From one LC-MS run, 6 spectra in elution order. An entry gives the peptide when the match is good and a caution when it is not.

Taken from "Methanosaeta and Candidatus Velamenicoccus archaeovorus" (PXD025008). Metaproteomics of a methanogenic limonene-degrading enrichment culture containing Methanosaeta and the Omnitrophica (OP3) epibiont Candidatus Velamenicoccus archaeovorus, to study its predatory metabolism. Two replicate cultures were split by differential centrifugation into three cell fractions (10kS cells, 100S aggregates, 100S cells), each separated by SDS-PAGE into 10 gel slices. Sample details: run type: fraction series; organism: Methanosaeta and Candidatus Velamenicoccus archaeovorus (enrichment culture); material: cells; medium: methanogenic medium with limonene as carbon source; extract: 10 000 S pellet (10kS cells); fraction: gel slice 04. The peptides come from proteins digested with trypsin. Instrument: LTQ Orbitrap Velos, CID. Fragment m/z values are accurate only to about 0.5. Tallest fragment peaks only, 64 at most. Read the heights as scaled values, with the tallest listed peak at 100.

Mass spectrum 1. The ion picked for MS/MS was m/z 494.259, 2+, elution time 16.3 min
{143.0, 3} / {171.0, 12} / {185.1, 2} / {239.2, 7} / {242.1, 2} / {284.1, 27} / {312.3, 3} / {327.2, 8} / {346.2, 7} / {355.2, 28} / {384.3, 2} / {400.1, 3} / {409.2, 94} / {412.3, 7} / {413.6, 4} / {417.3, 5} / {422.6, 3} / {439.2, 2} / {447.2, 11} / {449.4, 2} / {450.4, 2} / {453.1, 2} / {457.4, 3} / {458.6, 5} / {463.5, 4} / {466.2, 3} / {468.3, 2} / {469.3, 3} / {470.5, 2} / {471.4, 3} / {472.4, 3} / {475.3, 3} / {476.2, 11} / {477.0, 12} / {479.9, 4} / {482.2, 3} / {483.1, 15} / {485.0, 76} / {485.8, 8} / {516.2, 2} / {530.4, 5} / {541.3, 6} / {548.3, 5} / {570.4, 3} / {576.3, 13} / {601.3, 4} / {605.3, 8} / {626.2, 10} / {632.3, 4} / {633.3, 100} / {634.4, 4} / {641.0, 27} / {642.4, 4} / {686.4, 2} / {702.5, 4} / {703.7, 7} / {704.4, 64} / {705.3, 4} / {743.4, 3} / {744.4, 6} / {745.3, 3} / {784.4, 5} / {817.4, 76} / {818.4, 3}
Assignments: y5 (447.2), y6 +E (576.3), y7 +G (633.3), y8 +A (704.4), y9 +L (817.4), y9^2 (409.2), b2 +AV (171.0), b3 +L (284.1), b4 +A (355.2), b5 +G (412.3), b6 +E (541.3), b9 +N[+0.9840]GA (784.4), y8-18 (686.4), a4 (327.2), a5 (384.3), parent-18^2 (485.0), y7 M+1 (634.4), y8 M+1 (705.3), y9 M+1 (818.4)
Best hit: AVLAGEN[+0.9840]GAGK
Match probability: 95%

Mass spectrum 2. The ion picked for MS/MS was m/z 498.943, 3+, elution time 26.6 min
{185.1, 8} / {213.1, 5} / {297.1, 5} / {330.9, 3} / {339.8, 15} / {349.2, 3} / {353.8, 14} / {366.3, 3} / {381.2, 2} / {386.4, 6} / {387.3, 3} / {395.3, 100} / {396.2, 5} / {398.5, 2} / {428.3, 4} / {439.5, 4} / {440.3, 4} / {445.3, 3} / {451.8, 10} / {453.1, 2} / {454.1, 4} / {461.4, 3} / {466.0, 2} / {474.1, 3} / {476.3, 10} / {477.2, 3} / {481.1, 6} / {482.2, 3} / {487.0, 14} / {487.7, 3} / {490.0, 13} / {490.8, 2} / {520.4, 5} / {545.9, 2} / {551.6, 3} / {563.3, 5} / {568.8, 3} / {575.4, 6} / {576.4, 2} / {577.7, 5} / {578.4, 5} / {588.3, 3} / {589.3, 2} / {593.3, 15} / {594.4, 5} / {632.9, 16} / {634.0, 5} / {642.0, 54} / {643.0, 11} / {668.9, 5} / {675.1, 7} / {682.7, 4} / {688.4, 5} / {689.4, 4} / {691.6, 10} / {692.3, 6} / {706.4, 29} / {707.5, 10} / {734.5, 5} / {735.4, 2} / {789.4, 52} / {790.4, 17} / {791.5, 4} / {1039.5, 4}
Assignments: y3 +SDK (349.2), y5 +TI (563.3), y7 +PE (789.4), y7^2 (395.3), y8^2 +I (451.8), y9 +H (1039.5), y9^2 (520.4), y11^2 +KN[+0.9840] (642.0), y12^2 +V (691.6), b2 +IV (213.1), b5 +KN[+0.9840]H (593.3), b5^2 (297.1), b6 +I (706.4), b6^2 (353.8), y11-18^2 (632.9), b5-18 (575.4), b6-18 (688.4), a2 (185.1), b5-18 M+1 (576.4), b5 M+1 (594.4), b6 M+1 (707.5), y7 M+1 (790.4)
Best hit: IVKN[+0.9840]HIPETISDK
Match probability: 98%

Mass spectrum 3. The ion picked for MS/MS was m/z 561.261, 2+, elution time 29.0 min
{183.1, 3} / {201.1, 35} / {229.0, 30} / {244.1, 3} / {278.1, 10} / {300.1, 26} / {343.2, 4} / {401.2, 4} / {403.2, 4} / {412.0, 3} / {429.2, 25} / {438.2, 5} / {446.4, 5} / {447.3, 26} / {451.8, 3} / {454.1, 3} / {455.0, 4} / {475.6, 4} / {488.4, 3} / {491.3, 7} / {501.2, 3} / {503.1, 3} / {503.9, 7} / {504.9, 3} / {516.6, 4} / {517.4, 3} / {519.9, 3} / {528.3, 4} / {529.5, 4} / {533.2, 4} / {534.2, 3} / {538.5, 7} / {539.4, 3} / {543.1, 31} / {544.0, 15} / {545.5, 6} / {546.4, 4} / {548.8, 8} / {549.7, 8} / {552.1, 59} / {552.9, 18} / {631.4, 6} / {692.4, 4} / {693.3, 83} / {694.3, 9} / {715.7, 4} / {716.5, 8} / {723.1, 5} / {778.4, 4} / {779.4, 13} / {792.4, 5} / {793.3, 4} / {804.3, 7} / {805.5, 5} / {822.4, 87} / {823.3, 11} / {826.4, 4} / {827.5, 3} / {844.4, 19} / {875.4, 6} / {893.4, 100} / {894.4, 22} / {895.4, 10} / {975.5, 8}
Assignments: y2 +MK (278.1), y4 +NV (491.3), y6 +N[+0.9840]S (693.3), y7 +E (822.4), y8 +A (893.4), y8^2 (447.3), b2 +DL (229.0), b3 +A (300.1), b4 +E (429.2), b6 +N[+0.9840]S (631.4), b8 +NV (844.4), b9 +M (975.5), y7-18 (804.3), y8-18 (875.4), b8-18 (826.4), a2 (201.1), a4 (401.2), parent-18^2 (552.1), y6 M+1 (694.3), y7 M+1 (823.3), y8 M+1 (894.4)
Best hit: DLAEN[+0.9840]SNVMK
Match probability: 95%

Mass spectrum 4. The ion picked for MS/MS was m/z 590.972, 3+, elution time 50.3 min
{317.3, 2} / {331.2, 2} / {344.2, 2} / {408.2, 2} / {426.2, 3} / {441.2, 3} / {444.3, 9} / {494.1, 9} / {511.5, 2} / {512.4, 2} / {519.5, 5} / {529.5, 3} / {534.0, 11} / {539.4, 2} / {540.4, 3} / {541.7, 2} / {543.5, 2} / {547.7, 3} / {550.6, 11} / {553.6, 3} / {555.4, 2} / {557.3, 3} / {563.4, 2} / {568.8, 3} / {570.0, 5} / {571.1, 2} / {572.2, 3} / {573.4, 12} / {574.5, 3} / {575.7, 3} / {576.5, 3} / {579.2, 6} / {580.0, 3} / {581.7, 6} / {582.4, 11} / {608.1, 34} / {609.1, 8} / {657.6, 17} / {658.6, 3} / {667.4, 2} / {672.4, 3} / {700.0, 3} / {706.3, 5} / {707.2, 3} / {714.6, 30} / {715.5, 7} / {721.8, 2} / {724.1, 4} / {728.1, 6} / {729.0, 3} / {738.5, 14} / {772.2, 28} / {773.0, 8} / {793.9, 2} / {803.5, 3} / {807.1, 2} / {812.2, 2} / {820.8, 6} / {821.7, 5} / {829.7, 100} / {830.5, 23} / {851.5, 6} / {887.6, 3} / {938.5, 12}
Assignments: y3 +IGK (317.3), y8 (887.6), y8^2 (444.3), y9^2 +V (494.1), y10^2 +I (550.6), y11^2 +D (608.1), y12^2 +V (657.6), y13^2 +N (714.6), y14^2 +D (772.2), y15^2 +N[+0.9840] (829.7), b3 +LN[+0.9840]D (344.2), b5 +NV (557.3)
Best hit: LN[+0.9840]DNVDIVGMRPEIGK
Match probability: 85%
Competing matches: LNDN[+0.9840]VDIVGMRPEIGK (prob. 10%)

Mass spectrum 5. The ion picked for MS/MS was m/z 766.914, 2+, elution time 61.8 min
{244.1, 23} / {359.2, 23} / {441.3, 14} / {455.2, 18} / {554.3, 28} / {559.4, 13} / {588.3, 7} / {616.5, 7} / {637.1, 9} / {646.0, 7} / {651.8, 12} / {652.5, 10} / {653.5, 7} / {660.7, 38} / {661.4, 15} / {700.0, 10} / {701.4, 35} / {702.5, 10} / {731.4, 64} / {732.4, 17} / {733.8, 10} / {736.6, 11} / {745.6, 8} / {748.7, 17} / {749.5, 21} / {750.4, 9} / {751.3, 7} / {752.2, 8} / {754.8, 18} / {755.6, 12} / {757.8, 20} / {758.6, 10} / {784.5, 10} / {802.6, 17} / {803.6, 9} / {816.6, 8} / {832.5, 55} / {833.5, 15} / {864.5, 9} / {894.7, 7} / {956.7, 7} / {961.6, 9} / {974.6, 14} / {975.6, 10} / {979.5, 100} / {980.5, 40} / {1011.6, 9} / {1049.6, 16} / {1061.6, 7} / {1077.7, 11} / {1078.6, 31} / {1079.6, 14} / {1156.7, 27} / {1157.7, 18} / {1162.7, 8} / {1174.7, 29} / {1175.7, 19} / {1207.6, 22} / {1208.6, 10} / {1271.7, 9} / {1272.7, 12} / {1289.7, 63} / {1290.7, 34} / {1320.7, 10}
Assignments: y2 +PK (244.1), y3 +D (359.2), y5 +SI (559.4), y6 +G (616.5), y7 +N[+0.9840] (731.4), y8 +T (832.5), y9 +F (979.5), y10 +V (1078.6), y11 +E (1207.6), y12 +I (1320.7), y12^2 (660.7), b4 (455.2), b5 +V (554.3), b6 +F (701.4), b7 +T (802.6), b9 +N[+0.9840]G (974.6), b10 +S (1061.6), b11 +I (1174.7), b12 +D (1289.7), b7-18 (784.5), b9-18 (956.7), b11-18 (1156.7), b12-18 (1271.7), b12-17 (1272.7), parent-18^2 (757.8), b6 M+1 (702.5), y7 M+1 (732.4), b7 M+1 (803.6), y8 M+1 (833.5), b9 M+1 (975.6), y9 M+1 (980.5), y10 M+1 (1079.6), b11-18 M+1 (1157.7), b11 M+1 (1175.7), y11 M+1 (1208.6), b12 M+1 (1290.7)
Best hit: LVIEVFTN[+0.9840]GSIDPK
Match probability: 98%

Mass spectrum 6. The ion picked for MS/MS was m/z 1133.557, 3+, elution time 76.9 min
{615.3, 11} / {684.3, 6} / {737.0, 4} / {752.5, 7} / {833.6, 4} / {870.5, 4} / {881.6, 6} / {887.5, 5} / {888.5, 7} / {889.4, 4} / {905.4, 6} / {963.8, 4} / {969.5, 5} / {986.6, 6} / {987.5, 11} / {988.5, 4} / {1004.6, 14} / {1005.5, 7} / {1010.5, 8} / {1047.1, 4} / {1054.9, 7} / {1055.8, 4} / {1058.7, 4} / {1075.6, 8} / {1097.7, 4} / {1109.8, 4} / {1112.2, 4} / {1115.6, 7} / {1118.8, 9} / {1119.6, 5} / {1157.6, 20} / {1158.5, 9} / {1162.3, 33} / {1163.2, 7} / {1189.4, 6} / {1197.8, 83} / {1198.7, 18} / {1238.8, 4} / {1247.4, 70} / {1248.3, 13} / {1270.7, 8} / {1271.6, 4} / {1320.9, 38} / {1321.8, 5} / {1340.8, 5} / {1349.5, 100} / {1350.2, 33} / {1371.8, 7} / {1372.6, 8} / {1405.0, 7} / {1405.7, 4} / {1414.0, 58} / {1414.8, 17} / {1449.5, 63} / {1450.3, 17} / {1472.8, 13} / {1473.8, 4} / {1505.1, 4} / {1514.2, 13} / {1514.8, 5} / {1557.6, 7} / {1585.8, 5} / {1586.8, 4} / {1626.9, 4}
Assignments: y6 (615.3), y7 +H (752.5), y8 +E (881.6), y9 +E (1010.5), y10 +F (1157.6), y11 +I (1270.7), y13 +TT (1472.8), y13^2 (737.0), y14 +L (1585.8), y18^2 (1054.9), y19^2 +Q (1118.8), y20^2 +S (1162.3), y21^2 +A (1197.8), y22^2 +V (1247.4), y23^2 +F (1320.9), y24^2 +G (1349.5), y25^2 +E (1414.0), y26^2 +A (1449.5), y27^2 +E (1514.2), b9 (905.4), b10 +V (1004.6), b11 +A (1075.6), b16^2 (833.6), b7-17 (684.3), b9-18 (887.5), b9-17 (888.5), b10-18 (986.6), b10-17 (987.5), b14-17 (1372.6), b9-17 M+1 (889.4), b10-17 M+1 (988.5), b10 M+1 (1005.5), y10 M+1 (1158.5), y11 M+1 (1271.6), y13 M+1 (1473.8), y14 M+1 (1586.8)
Best hit: LGNSEAEGFVASQVFEFLTTIFEEHPSVANK picked at isotope +1
Match probability: 60%
Competing matches: LGN[+0.9840]SEAEGFVASQVFEFLTTIFEEHPSVANK (prob. 25%); LGNSEAEGFVASQ[+0.9840]VFEFLTTIFEEHPSVANK (prob. 10%)